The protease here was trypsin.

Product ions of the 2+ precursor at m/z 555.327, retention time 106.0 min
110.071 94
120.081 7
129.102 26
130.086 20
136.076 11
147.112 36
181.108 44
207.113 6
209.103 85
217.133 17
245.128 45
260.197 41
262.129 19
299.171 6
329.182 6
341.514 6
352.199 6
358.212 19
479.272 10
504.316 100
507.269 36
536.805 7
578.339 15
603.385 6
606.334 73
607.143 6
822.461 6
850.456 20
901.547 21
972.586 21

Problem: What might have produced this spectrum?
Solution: HAAGGIVPFLK
Match confidence: near certain

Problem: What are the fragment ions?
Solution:
m/z 504.316: y4
m/z 110.071: imm H
m/z 209.103: b2
m/z 606.334: b7
m/z 245.128: internal-PF
m/z 181.108: a2
m/z 260.197: y2
m/z 147.112: y1
m/z 507.269: b6
m/z 129.102: y1-18
m/z 901.547: y9
m/z 972.586: y10
m/z 130.086: y1-17
m/z 850.456: b9
m/z 262.129: b3-18
m/z 358.212: internal-PFL
m/z 217.133: internal-PF-28
m/z 578.339: a7
m/z 479.272: a6
m/z 120.081: imm F
m/z 352.199: b8^2
m/z 603.385: y5
m/z 299.171: internal-AGGI
m/z 822.461: a9